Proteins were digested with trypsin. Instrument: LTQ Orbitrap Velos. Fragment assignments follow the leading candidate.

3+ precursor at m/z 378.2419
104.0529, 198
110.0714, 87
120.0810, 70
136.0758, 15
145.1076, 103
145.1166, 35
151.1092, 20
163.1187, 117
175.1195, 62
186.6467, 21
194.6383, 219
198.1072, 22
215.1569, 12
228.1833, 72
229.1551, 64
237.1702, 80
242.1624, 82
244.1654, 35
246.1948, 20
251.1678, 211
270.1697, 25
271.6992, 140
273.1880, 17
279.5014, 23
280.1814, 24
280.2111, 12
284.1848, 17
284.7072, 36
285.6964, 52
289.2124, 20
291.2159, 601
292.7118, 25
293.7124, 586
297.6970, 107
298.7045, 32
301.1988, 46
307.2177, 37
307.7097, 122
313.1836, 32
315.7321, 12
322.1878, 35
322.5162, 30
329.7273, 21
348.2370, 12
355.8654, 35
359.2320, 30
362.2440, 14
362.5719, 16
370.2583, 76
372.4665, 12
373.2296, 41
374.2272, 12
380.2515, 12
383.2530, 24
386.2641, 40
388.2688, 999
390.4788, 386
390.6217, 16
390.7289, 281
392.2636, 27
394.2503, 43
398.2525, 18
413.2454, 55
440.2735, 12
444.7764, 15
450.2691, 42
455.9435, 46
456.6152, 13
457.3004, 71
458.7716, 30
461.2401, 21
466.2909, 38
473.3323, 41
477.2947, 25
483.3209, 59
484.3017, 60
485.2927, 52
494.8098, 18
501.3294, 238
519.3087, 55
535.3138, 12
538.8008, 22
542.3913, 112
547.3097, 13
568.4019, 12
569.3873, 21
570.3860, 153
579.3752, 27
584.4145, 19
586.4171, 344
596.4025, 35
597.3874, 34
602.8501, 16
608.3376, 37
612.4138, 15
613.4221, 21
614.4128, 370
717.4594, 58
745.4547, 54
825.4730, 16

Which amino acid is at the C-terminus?
K (lysine).

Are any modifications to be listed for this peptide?
Yes, the peptide carries an iTRAQ 4-plex tag on the N-terminus and an iTRAQ 4-plex tag on K7.

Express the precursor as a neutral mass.
1131.704 Da, obtained as 3 × (m/z − 1.00728).

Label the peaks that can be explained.
  291.22 y1 +K(itraq4)
  388.27 y2 +P
  194.64 y2 2+
  519.31 y3 +M
  151.11 b1 2+ +(itraq4)-R
  501.33 b3 +VT
  251.17 b3 2+
  614.41 b4 +I
  307.71 b4 2+
  745.45 b5 +M
  373.23 b5 2+
  370.26 y2-H2O
  383.25 b2-NH3
  483.32 b3-H2O
  484.30 b3-NH3
  242.16 b3-H2O 2+
  596.40 b4-H2O
  597.39 b4-NH3
  298.70 b4-H2O 2+
  825.47 b6-NH3
  413.25 b6-NH3 2+
  473.33 a3
  586.42 a4
  717.46 a5
  104.05 M immonium

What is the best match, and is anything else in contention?
(itraq4)-RVTIMPK(itraq4) (95%)